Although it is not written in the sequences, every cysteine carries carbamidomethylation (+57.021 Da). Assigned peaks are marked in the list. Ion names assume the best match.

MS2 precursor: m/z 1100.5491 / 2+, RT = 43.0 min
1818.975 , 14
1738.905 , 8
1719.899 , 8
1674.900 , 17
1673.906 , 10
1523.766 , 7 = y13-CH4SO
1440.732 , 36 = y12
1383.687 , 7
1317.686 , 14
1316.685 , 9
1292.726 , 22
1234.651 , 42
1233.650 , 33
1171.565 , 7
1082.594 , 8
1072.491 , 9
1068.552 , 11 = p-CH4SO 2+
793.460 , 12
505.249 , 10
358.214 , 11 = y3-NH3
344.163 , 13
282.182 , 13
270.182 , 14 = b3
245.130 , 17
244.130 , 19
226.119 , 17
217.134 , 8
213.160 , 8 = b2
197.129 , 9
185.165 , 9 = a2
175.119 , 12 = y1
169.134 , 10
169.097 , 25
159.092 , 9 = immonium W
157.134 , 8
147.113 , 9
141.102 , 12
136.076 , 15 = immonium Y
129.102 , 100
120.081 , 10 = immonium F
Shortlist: {"LVGM[Oxidation]PVM[Oxidation]PSYWSLGFQLSR": 0.60}
Measured neutral mass: 2199.084 Da

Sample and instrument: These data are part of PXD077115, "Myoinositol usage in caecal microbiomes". The sample was sourced from Gallus gallus. Culture cell pellets washed in PBS, lysed in SDS buffer, SDS-PAGE with in-gel trypsin digestion, C18 stage-tip cleanup; label-free LC-MS/MS on Orbitrap; protein-SIP analysis with Sipros4. Digest: trypsin. The peptide ions were fragmented by HCD; the mass spectrometer was Q Exactive HF.